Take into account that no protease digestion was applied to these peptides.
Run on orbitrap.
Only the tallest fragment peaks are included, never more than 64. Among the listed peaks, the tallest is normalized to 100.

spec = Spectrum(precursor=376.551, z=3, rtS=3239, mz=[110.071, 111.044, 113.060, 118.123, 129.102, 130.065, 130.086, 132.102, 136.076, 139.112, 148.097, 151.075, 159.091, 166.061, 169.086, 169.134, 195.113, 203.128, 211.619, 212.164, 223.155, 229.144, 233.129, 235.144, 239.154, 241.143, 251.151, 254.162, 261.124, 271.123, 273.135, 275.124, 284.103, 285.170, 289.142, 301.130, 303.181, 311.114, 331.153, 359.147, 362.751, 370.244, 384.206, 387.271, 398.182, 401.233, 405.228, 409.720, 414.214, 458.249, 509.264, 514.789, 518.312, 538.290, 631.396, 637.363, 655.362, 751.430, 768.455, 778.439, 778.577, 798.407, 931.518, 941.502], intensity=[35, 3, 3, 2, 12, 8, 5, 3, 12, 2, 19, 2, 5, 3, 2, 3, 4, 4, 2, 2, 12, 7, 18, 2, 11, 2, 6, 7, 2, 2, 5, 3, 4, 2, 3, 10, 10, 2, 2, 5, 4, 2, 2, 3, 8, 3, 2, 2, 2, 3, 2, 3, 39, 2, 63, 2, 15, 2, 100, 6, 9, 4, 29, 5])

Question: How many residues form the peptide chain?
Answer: The peptide has 9 residues.

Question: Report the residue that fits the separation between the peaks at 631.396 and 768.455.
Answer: Difference 137.059, in line with histidine (H) (residue mass 137.059).

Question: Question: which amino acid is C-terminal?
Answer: Leucine or isoleucine [L/I].

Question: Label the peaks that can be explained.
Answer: 132.102 -> y(1) +L, 387.271 -> y(3) +RV, 518.312 -> y(4) +M, 631.396 -> y(5) +I, 768.455 -> y(6) +H, 931.518 -> y(7) +Y, 514.789 -> y(8)^2 +P, 370.244 -> y(3)-17, 751.430 -> y(6)-17, 169.134 -> a(2), 223.155 -> int. HI-28, 233.129 -> int. PY-28, 251.151 -> int. HI, 261.124 -> int. PY, 273.135 -> int. YH-28, 301.130 -> int. YH, 398.182 -> int. PYH, 401.233 -> int. IMR, 414.214 -> int. YHI, 538.290 -> int. HIMR, 798.407 -> int. PYHIMR, 110.071 -> imm(H), 136.076 -> imm(Y)

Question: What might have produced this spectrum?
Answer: {"VPYHIMRVL": 0.99}

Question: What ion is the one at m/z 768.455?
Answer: m/z 768.455 = y(6); the last 6 residues (HIMRVL), charge 1+.